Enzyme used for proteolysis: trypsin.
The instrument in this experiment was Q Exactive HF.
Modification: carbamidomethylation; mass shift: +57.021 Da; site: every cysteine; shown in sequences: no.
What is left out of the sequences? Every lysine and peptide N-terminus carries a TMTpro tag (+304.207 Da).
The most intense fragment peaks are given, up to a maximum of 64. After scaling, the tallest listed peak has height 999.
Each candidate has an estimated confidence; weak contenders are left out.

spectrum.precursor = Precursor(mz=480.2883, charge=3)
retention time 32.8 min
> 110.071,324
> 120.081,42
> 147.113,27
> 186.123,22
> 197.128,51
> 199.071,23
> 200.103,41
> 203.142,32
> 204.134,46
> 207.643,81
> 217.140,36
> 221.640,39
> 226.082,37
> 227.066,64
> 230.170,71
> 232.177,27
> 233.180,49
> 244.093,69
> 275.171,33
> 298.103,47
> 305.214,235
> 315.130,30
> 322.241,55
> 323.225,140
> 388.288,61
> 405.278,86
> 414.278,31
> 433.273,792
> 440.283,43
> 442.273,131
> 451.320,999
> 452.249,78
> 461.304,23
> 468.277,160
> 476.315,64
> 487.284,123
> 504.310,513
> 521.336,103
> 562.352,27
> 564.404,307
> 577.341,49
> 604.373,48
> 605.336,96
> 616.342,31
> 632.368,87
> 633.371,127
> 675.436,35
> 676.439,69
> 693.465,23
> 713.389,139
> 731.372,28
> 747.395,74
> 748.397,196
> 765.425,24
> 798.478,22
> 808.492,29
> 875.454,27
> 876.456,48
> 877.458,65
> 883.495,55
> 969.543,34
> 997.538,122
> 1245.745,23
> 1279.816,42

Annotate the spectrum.
| m/z | ion |
|---|---|
| 451.320 | y(1) |
| 564.404 | y(2) |
| 468.277 | y(5) 2+ |
| 433.273 | b(1) |
| 504.310 | b(2) |
| 632.368 | b(3) |
| 747.395 | b(4) |
| 875.454 | b(5) |
| 675.436 | y(3)-NH3 |
| 487.284 | b(2)-NH3 |
| 405.278 | a(1) |
| 476.315 | a(2) |
| 604.373 | a(3) |
| 200.103 | int AQ |
| 244.093 | int QD |
| 315.130 | int AQD |
| 305.214 | intact tag |

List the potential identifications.
QAQDQIK
Est. probability: 99%

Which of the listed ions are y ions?
y1, y2 and y5.

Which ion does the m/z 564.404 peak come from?
m/z 564.404 = y(2); the last 2 residues (IK), charge 1+.

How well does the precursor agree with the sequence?
By calculation the m/z is 480.2885, which means an error of -0.4 ppm.